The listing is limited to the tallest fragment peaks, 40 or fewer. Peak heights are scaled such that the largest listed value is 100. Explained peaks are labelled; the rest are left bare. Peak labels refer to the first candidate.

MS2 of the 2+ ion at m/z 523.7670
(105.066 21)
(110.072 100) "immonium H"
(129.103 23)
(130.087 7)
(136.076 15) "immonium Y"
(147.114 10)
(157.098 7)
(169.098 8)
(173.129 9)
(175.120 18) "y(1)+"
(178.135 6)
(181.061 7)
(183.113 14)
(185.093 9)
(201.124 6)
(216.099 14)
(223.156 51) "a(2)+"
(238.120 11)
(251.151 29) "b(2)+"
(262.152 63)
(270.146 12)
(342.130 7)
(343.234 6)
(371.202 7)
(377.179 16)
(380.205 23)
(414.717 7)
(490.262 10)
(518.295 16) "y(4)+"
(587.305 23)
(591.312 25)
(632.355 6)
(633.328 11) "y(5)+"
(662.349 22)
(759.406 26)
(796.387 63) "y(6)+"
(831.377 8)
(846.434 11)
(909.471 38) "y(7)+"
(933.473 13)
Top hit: HLYDETIR
Confidence: 99%
Molecular formula: C46H71N13O15
Calculated mass: 1045.5193 Da
Mass error: +0.2 ppm
Bond coverage: 5 of 7
From protein: Mitochondrial translation optimization protein 1 (MTO1, P53070)
Organism: Saccharomyces cerevisiae
Precursor neutral mass: 1045.519 Da

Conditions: Sample from Saccharomyces cerevisiae. Sample conditions: material: mitochondria; genotype: fmp40 deletion; method: Orbitrap Exploris 480, DDA positive mode. Proteins were digested with trypsin. The spectra were recorded with HCD fragmentation.